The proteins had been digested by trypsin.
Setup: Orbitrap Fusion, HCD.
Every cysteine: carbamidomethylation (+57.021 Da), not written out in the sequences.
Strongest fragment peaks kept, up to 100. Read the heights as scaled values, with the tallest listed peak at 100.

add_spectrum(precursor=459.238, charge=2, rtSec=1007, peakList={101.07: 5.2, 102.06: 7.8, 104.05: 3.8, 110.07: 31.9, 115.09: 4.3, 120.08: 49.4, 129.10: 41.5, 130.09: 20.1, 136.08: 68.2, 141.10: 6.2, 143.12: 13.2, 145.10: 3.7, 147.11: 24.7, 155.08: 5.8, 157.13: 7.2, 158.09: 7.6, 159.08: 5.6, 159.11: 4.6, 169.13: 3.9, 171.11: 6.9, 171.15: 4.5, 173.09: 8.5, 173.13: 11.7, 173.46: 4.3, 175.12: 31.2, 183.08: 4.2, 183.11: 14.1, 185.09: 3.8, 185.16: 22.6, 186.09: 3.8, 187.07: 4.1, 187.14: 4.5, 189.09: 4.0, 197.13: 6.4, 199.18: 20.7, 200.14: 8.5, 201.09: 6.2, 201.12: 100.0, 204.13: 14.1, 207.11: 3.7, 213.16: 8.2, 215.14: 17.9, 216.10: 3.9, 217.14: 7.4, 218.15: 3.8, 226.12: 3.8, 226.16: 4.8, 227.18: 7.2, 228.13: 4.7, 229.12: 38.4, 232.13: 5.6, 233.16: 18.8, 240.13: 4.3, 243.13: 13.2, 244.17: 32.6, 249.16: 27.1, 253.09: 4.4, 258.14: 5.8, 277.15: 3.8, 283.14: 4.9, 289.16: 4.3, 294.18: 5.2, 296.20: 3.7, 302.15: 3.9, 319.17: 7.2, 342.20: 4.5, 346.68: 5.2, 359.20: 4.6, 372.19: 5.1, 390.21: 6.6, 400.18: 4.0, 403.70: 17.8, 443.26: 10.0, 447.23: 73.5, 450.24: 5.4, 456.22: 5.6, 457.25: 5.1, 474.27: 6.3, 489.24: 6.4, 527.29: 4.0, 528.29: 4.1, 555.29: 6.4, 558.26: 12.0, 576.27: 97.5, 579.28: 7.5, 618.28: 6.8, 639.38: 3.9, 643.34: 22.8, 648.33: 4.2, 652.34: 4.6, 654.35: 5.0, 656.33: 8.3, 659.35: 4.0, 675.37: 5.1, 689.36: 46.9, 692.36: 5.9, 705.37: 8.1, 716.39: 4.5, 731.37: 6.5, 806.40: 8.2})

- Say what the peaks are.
  175.12 = y1, 319.17 = y3, 390.21 = y4, 447.23 = y5, 576.27 = y6, 689.36 = y7, 229.12 = b2, 342.20 = b3, 656.33 = b7, 158.09 = y1-NH3, 302.15 = y3-NH3, 558.26 = y6-H2O, 201.12 = a2, 186.09 = int GAG, 216.10 = int AGS, 102.06 = Imm-E

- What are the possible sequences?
  1. DLIEGAGSR - 99%

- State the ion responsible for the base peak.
  m/z 201.12 is labelled a2, which refers to the first 2 residues (DL), charge 1+, minus CO.

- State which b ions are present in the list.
  b2, b3 and b7.